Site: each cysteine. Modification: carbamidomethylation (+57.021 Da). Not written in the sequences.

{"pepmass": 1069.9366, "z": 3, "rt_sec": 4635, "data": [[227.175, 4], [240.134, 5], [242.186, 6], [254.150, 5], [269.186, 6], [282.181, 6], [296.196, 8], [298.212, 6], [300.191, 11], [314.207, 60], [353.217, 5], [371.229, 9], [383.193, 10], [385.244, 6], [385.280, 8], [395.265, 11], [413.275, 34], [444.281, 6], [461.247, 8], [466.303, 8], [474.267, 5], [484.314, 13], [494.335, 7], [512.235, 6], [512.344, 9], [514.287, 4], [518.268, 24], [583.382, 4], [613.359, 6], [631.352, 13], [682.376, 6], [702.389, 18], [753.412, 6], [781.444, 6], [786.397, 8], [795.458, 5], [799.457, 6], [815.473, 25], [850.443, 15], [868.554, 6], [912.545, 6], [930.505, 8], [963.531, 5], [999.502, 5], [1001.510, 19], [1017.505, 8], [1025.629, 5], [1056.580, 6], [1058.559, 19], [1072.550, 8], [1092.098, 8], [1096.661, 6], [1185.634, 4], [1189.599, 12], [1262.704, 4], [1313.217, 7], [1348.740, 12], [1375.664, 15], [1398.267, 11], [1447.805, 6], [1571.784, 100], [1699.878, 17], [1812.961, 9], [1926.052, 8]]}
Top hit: TLVVVATDLLASVLLKPVGEMGADIAIGSAQR
Conf.: near certain
PTMs: none
Molecular formula: C142H247N37O44S
Matched intensity: 82%
Backbone bonds with an ion: 22 of 31
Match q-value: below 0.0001
Taxon: Aliivibrio salmonicida
Neutral mass: 3206.788 Da
Order taken from the database: T1-V3, S12-V13, P17-V18, G19-E20, G22-A23, S29-R32
Labelled peaks: 227.175 internal LL, 242.186 internal LK, 254.150 internal PVG, 282.181 internal SVL-H2O, 296.196 b3-H2O, 298.212 internal VVV, 300.191 internal SVL, 314.207 b3, 371.229 internal VVAT, 383.193 internal PVGE, 385.244 internal LLAS, 385.280 a4, 395.265 b4-H2O, 413.275 b4, 461.247 y4, 494.335 b5-H2O, 512.344 b5, 518.268 y5, 583.382 b6, 631.352 y6, 702.389 y7, 781.444 b8-H2O, 786.397 y16++, 799.457 b8, 815.473 y8, 850.443 y17++, 912.545 b9, 930.505 y9, 963.531 y19++, 1025.629 b10, 1056.580 y21++, 1058.559 y11, 1092.098 y22++, 1096.661 b11, 1189.599 y12, 1262.704 y25++, 1313.217 y26++, 1348.740 y27++, 1375.664 y14, 1398.267 y28++, 1447.805 y29++, 1571.784 y16, 1699.878 y17, 1812.961 y18, 1926.052 y19

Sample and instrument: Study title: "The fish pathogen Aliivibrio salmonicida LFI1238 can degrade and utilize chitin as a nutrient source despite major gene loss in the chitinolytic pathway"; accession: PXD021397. Sampled organism(s): Aliivibrio salmonicida LFI1238. The sample: strain: LFI1238; medium: minimal medium with 1% beta-chitin as sole carbon source; time: mid-exponential phase. Proteins were cut into peptides with trypsin. How were the spectra acquired? On Q Exactive, using HCD.